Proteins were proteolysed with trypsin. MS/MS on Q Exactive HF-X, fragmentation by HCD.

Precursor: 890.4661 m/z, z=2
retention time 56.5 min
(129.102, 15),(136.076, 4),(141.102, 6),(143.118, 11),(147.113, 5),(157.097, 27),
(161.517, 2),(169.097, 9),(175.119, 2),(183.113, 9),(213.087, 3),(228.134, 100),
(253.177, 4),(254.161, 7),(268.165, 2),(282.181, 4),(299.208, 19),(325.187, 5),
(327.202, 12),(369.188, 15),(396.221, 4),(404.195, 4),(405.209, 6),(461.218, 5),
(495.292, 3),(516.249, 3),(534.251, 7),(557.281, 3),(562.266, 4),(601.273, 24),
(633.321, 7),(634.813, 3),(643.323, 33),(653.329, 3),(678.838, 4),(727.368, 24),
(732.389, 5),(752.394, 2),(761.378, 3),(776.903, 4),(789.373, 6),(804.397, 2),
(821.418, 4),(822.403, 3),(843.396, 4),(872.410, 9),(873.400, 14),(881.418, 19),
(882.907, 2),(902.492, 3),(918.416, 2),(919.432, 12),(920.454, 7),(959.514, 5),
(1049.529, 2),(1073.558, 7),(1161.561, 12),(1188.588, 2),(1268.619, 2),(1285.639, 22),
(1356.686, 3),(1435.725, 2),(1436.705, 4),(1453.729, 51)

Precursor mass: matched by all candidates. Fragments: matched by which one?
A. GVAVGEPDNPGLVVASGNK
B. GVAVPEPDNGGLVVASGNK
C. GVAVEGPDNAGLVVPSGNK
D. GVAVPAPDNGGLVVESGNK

Selected: D, GVAVPAPDNGGLVVESGNK.

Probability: 99%
Interpreted peaks:
ion	m/z
a2	129.102
int. PA-CO	141.102
y1	147.113
b2	157.097
int. PA	169.097
int. PD	213.087
b3	228.134
int. AVP	268.165
a4	299.208
b4	327.202
y4	405.209
b6	495.292
y5	534.251
y6	633.321
y13-NH3^2	634.813
y13^2	643.323
y14^2	678.838
y15^2	727.368
y7	732.389
y16^2	776.903
b9-NH3	804.397
b9	821.418
y9	902.492
y10	959.514
y11	1073.558
y12	1188.588
y13-NH3	1268.619
y13	1285.639
y14	1356.686
y15-H2O	1435.725
y15-NH3	1436.705
y15	1453.729